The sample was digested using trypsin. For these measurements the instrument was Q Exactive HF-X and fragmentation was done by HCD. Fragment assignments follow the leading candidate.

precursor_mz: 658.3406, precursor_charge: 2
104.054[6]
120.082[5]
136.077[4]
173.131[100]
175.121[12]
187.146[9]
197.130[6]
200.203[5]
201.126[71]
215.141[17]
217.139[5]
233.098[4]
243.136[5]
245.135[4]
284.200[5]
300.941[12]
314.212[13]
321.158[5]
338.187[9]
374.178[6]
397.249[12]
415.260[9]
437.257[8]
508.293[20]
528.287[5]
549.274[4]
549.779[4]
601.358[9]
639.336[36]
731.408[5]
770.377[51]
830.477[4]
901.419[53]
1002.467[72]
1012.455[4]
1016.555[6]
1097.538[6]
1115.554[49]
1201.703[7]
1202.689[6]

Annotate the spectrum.
- 104.054: immonium M
- 136.077: immonium Y
- 173.131: a_2
- 175.121: y_1
- 187.146: internal LT-CO
- 197.130: internal LT-H2O
- 201.126: b_2
- 215.141: internal LT
- 233.098: internal TM
- 314.212: b_3
- 321.158: y_2-NH3
- 338.187: y_2
- 397.249: b_4-H2O
- 415.260: b_4
- 437.257: y_3
- 508.293: y_4
- 528.287: b_5-H2O
- 549.274: y_9-H2O^2
- 549.779: y_9-H2O^2 M+1
- 639.336: y_5
- 770.377: y_6
- 901.419: y_7
- 1002.467: y_8
- 1097.538: y_9-H2O
- 1115.554: y_9

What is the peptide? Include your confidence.
SILTMMMAVYR (99%)

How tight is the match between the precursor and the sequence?
The m/z should be 658.3322 in theory, so the error is +12.8 ppm.

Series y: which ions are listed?
y1, y2, y3, y4, y5, y6, y7, y8 and y9.

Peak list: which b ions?
b2, b3 and b4.